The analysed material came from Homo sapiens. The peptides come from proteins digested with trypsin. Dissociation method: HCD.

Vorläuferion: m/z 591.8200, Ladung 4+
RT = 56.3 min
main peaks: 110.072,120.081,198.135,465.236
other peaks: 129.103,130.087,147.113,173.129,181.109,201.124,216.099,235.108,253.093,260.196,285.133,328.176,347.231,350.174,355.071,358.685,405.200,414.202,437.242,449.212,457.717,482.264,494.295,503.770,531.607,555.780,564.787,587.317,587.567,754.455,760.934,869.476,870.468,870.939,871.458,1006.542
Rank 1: [Acetyl]-RFHFSQSLTVIHDFLFSLK
Confidence: 90%
Runners-up: none close
Elemental formula: C113H166N28O28
Bond coverage: 7 of 18
Stretches of unproven order: R1-I11, F14-L15
Ions assigned: y1 +K 147.113; y2 +L 260.196; y3 +S 347.231; y4 +F 494.295; y6 +FL 754.455; y7 +D 869.476; y8 +H 1006.542; y8++ 503.770; y1-H2O 129.103; y1-NH3 130.087; b2-H2O 328.176; b3-H2O 465.236; b5-H2O++ 350.174; b6-H2O++ 414.202; b7-H2O++ 457.717; b9-H2O++ 564.787; b14-NH3++ 870.939; parent-H2O++++ 587.317; parent-NH3++++ 587.567; internal SL-CO 173.129; internal SL 201.124; internal SQ 216.099; internal FS 235.108; internal HD 253.093; internal FH 285.133; Imm-H 110.072; Imm-F 120.081